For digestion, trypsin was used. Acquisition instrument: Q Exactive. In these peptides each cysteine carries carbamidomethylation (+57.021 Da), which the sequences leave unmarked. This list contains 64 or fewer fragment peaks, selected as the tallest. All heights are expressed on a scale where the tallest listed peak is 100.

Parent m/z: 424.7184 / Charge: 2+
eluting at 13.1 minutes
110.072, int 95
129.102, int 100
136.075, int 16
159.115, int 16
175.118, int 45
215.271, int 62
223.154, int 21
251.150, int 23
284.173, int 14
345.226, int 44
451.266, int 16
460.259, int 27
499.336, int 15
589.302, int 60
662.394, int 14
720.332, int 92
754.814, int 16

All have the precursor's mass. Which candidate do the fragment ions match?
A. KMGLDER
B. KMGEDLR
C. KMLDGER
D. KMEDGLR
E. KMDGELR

KMEDGLR, choice D.

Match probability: 99%
Ion assignments: y1 at 175.12, y3 at 345.23, y4 at 460.26, y5 at 589.30, y6 at 720.33